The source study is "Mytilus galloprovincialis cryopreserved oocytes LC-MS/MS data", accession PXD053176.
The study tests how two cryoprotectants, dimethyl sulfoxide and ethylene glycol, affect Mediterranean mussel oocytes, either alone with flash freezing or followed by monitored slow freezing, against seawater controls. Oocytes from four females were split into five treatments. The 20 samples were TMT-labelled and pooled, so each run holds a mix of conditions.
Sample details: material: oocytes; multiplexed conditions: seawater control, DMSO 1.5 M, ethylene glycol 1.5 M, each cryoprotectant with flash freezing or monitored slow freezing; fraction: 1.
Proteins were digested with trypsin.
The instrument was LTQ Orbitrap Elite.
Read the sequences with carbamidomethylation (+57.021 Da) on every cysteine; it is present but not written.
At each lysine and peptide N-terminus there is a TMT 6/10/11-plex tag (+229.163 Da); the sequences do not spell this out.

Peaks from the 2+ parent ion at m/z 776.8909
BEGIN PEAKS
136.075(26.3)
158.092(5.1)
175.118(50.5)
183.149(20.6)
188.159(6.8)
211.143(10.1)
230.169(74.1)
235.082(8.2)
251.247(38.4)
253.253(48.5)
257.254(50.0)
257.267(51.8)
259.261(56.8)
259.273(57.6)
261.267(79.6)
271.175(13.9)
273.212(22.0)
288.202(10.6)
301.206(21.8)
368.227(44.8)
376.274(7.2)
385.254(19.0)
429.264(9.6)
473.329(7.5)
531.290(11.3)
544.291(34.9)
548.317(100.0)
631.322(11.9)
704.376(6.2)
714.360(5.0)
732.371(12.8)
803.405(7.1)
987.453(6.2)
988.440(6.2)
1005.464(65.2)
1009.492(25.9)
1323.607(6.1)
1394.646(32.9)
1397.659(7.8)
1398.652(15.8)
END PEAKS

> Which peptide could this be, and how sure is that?
AQDSTASDYPLR
Confidence: 0.99

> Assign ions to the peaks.
imm(Y) 136.075 | y1-NH3 158.092 | y1 175.118 | int. PL-CO 183.149 | int. PL 211.143 | cleaved tag 230.169 | y2-NH3 271.175 | a1 273.212 | y2 288.202 | b1 301.206 | y3-NH3 368.227 | y3 385.254 | b2 429.264 | y4-NH3 531.290 | b3 544.291 | y4 548.317 | b4 631.322 | a5 704.376 | b5-H2O 714.360 | b5 732.371 | b6 803.405 | b8-H2O 987.453 | b8-NH3 988.440 | b8 1005.464 | y9 1009.492

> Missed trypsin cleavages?
There are none.